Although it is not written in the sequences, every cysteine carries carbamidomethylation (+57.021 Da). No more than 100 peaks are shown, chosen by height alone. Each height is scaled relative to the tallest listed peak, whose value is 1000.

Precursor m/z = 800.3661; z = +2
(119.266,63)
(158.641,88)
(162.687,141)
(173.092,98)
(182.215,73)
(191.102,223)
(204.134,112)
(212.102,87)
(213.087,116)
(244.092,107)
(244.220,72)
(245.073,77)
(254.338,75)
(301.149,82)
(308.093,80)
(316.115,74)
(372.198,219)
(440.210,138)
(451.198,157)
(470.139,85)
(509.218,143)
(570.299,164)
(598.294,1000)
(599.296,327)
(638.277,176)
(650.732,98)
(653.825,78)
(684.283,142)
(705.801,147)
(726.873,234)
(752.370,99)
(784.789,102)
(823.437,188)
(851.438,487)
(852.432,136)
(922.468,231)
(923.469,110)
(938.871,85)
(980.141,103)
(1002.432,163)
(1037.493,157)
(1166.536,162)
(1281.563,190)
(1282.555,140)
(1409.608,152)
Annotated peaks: y2-H2O (173.092); y2 (191.102); internal-DQ (244.092); y3-H2O (301.149); b3 (372.198); internal-PGVAD (440.210); a5 (570.299); b5 (598.294); b5 isotope (599.296); b7 (752.370); a8 (823.437); b8 (851.438); b9 (922.468); b9 isotope (923.469); y10 (1002.432); b10 (1037.493); b11 (1166.536); b12 (1281.563); b13 (1409.608)
Match: RSQPEPGVADEDQTA
Confidence: 0.99
Mods: none; Error: +0.3 ppm; Share of listed intensity explained: 60%; From protein: Ribonuclease P protein subunit p25 (RPP25, Q9BUL9); Organism: Homo sapiens; Neutral mass: 1598.718 Da; Residues the ladder does not order: R1-Q3, P4-E5, P6-G7, T14-A15

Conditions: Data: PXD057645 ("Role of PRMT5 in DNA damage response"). The sample was taken from Homo sapiens. Digestion enzyme: trypsin. Instrument: Orbitrap Exploris 240 (fragmentation by HCD).